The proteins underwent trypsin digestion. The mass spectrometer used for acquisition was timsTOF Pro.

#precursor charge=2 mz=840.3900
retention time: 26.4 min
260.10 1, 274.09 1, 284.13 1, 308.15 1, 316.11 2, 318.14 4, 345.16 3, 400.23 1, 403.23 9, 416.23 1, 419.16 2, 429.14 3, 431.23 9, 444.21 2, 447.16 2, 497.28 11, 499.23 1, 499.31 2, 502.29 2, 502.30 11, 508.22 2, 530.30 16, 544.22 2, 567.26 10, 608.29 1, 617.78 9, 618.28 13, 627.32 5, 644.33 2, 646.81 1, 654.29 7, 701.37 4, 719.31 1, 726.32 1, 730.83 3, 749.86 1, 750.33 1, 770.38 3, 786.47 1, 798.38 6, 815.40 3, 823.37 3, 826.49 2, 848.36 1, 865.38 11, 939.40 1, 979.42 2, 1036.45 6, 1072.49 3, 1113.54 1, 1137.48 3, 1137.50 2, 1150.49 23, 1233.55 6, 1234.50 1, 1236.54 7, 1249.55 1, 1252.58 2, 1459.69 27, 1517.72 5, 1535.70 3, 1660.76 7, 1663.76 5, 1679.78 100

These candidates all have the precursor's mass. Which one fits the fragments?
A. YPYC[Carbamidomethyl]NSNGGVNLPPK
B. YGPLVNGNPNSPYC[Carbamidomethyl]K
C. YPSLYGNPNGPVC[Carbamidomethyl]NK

B, YGPLVNGNPNSPYC[Carbamidomethyl]K.

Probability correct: 99%
Marked peaks: b3 = 318.14, a4 = 403.23, b4 = 431.23, a5 = 502.30, b5 = 530.30, y4 = 567.26, b6-NH3 = 627.32, b6 = 644.33, y5 = 654.29, b7 = 701.37, y14-H2O(2+) = 749.86, y6-H2O = 750.33, b8-NH3 = 798.38, b8 = 815.40, y7-NH3 = 848.36, y7 = 865.38, y8 = 979.42, y9 = 1036.45, b11 = 1113.54, y10 = 1150.49, y11 = 1249.55, y13 = 1459.69, parent = 1679.78